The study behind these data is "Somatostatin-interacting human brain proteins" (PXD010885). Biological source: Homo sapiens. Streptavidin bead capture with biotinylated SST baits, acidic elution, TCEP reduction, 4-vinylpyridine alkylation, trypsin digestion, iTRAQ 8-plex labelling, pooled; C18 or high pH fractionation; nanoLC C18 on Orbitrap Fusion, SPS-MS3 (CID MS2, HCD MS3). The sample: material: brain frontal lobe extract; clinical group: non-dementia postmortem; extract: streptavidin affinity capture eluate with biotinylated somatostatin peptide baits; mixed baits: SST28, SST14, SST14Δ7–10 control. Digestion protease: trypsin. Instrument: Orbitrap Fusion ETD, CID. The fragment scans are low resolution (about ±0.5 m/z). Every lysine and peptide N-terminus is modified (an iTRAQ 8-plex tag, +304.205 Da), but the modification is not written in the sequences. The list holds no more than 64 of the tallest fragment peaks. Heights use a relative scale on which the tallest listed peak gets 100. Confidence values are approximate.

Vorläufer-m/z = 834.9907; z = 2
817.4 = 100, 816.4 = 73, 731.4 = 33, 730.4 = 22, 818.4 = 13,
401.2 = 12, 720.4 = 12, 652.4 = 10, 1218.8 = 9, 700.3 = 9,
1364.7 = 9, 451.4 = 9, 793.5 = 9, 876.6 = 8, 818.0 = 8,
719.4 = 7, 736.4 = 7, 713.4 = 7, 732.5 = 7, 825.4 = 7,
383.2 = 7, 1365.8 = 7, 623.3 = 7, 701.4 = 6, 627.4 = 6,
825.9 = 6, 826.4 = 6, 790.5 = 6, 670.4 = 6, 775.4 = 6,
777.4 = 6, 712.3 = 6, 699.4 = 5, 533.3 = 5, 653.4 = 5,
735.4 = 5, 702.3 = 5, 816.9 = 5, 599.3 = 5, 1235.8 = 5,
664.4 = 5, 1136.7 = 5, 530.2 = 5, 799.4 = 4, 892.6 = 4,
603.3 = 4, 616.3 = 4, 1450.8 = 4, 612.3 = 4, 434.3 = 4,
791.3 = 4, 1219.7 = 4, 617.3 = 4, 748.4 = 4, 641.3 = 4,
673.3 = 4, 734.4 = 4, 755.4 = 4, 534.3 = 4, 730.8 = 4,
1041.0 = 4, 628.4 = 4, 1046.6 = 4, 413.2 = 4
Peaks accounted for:
ion	m/z
y1	451.4
b2	533.3
y3	623.3
b3	664.4
y4	736.4
y5-18	775.4
b4	777.4
y5	793.5
b5	876.6
y6	892.6
b7	1046.6
y8	1136.7
b9	1218.8
b9 13C	1219.7
y9	1235.8
Proposed peptides:
1. EVMLVGIGDK 0.90
Calculated monoisotopic mass: 1667.9742 Da; Precursor error: -4.4 ppm; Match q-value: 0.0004; From protein: ATP synthase F(1) complex subunit gamma, mitochondrial (ATP5F1C, P36542); Residues: 127-136; Observed mass: 1667.967 Da